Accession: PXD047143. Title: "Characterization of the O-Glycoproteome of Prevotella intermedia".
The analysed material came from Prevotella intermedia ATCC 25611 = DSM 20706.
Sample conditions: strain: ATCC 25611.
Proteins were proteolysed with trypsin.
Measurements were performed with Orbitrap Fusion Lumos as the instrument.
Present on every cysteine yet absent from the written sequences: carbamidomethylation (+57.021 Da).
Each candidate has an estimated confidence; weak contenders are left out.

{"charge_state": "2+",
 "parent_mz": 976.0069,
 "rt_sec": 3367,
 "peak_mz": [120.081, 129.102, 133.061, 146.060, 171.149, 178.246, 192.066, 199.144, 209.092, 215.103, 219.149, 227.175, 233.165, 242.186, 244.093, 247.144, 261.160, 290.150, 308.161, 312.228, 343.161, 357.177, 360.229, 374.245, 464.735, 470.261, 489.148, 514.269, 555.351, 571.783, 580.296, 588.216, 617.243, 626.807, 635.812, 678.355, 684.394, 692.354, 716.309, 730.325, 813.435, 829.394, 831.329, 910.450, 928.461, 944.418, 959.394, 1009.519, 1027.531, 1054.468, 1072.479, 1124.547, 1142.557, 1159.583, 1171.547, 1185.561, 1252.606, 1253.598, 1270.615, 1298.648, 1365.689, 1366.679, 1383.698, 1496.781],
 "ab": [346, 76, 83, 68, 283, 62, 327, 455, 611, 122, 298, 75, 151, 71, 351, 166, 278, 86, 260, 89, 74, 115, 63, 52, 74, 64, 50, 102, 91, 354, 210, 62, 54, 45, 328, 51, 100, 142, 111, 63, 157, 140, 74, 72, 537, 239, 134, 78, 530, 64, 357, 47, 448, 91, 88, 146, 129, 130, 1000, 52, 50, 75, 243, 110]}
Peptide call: VVIKDEEDVDQILFVW[Trp->Kynurenin]
Estimated probability: 90%
Mods: oxidation to kynurenine on W16 | Molecular formula: C90H139N19O29 | Explained intensity: 78% | Bond coverage: 13 of 15 | Precursor neutral mass: 1949.999 Da
Labelled peaks: 120.081: imm(F), 171.149: a2, 199.144: b2, 209.092: y1, 215.103: int DV, 219.149: int FV-CO, 227.175: int IL, 233.165: int LF-CO, 242.186: int IK, 244.093: int DQ, 247.144: int FV, 261.160: int LF, 290.150: y2-H2O, 308.161: y2, 312.228: b3, 343.161: int VDQ, 357.177: int DQI, 360.229: int LFV, 374.245: int ILF, 464.735: b8++, 470.261: int DQIL, 489.148: int DEED, 514.269: b9++, 555.351: b5, 571.783: b10++, 626.807: b11-H2O++, 635.812: b11++, 684.394: b6, 692.354: b12++, 813.435: b7, 910.450: b8-H2O, 928.461: b8, 1009.519: b9-H2O, 1027.531: b9, 1124.547: b10-H2O, 1142.557: b10, 1252.606: b11-H2O, 1253.598: b11-NH3, 1270.615: b11, 1365.689: b12-H2O, 1366.679: b12-NH3, 1383.698: b12, 1496.781: b13